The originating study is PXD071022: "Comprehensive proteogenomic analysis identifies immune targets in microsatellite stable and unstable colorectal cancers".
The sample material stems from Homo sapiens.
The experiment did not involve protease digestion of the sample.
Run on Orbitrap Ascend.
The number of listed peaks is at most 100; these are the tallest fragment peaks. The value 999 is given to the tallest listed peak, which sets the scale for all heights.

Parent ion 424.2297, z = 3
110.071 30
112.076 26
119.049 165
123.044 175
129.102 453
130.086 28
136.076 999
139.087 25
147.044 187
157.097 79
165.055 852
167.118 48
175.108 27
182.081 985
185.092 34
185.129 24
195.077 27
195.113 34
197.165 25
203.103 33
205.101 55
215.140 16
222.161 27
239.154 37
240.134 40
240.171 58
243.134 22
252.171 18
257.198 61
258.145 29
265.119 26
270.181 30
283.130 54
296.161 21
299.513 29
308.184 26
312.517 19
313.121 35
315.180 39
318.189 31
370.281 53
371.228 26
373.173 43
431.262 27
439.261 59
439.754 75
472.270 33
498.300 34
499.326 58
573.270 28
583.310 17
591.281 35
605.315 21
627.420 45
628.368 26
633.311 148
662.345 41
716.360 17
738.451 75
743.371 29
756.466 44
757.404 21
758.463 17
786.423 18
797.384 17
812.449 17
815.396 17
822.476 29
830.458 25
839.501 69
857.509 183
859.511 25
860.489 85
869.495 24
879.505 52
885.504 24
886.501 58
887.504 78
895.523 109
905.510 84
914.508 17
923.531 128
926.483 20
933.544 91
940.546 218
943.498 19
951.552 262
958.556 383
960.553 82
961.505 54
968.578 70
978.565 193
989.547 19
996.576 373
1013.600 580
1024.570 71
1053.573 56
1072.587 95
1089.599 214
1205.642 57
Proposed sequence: KKLEKETTMY [0.99]
PTMs: none; Formula: C56H95N13O18S; Mass error: +2.7 ppm; Share of listed intensity explained: 42%; Cleavages seen: 8 of 9; From protein: Alpha-taxilin (TXLNA, P40222); Organism: Homo sapiens; Precursor neutral mass: 1269.667 Da
Annotation: b2^2 (129.102), Imm-Y (136.076), internal TT-CO (175.108), y1 (182.081), internal TT-H2O (185.092), internal TT (203.103), internal LE-CO (215.140), internal EK-H2O (240.134), b2-NH3 (240.171), internal LE (243.134), b2 (257.198), internal EK (258.145), y2 (313.121), b3 (370.281), internal KLE (371.228), b4 (499.326), b5 (627.420), b6-H2O (738.451), b6 (756.466), b7-H2O (839.501), b7 (857.509), b8-H2O (940.546), b8 (958.556), b9 (1089.599)